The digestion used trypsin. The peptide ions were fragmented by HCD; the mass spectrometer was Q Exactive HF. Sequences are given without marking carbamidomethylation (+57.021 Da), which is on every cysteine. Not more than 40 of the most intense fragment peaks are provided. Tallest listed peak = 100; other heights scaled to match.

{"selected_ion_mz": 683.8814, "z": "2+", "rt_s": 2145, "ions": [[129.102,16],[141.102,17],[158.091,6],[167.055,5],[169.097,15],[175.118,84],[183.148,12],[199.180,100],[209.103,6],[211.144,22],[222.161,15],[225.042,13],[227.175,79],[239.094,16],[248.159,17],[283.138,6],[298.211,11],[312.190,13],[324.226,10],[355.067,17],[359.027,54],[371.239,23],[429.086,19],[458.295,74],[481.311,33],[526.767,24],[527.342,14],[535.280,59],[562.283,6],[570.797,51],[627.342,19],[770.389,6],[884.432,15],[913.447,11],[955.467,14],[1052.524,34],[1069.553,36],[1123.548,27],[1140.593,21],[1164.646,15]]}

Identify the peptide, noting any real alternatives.
1. IIAPANMERPVR [0.99]

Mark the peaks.
141.102 (internal-AP-CO), 158.091 (y1-NH3), 169.097 (internal-AP), 175.118 (y1), 199.180 (a2), 227.175 (b2), 283.138 (internal-PAN), 298.211 (b3), 371.239 (y3), 526.767 (y9-NH3++), 527.342 (y4), 535.280 (y9++), 562.283 (y10-NH3++), 570.797 (y10++), 627.342 (y11++), 770.389 (y6-NH3), 884.432 (y7-NH3), 955.467 (y8-NH3), 1052.524 (y9-NH3), 1069.553 (y9), 1140.593 (y10)

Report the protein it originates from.
Abl interactor 1 (Abi1, Q8CBW3), residues 124 to 135.